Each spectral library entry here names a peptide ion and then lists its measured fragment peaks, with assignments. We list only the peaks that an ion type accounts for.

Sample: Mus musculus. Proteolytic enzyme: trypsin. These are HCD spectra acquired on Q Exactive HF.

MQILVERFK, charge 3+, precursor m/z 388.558
101.071/6[imm. Q] 104.053/100[imm. M] 120.081/16[imm. F]
129.102/22[y(1)-H2O+] 130.086/19[y(1)-NH3+] 147.113/45[y(1)+]
199.181/29[int. IL-CO] 214.154/28[int. QI-CO] 227.175/10[int. IL]
242.150/64[int. QI] 243.081/9[b(2)-NH3+] 260.106/22[b(2)+]
339.701/16[y(5)++] 373.190/6[b(3)+] 385.220/5[int. VER]
396.243/23[y(6)++] 450.282/15[y(3)+] 452.784/10[y(7)++]
507.808/16[y(8)-H2O++] 508.303/27[y(8)-NH3++] 561.316/8[y(4)-H2O+]
562.302/9[y(4)-NH3+] 579.324/55[y(4)+] 660.384/6[y(5)-H2O+]
661.370/7[y(5)-NH3+] 678.392/85[y(5)+] 791.475/63[y(6)+]
904.559/5[y(7)+]
Est. probability: 99%

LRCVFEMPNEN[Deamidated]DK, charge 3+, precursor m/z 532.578
102.055/31[imm. E] 104.053/52[imm. M] 120.081/45[imm. F]
129.102/30[y(1)-H2O+] 130.086/17[y(1)-NH3+] 147.113/35[y(1)+]
212.103/12[int. PN] 262.139/20[y(2)+] 341.146/9[int. PNE]
359.156/35[y(6)++] 377.165/8[y(3)+] 456.171/19[int. PNEN[Deamidated]]
472.270/17[b(4)+] 488.199/6[y(4)-H2O+] 506.205/8[y(4)+]
571.198/12[int. PNEN[Deamidated]D] 619.338/26[b(5)+] 620.249/19[y(5)+]
699.293/6[y(6)-H2O+] 700.277/6[y(6)-NH3+] 717.303/72[y(6)+]
720.386/29[a(6)+] 748.380/100[b(6)+] 848.344/5[y(7)+]
851.423/14[a(7)+] 879.417/13[b(7)+]
Est. probability: 98%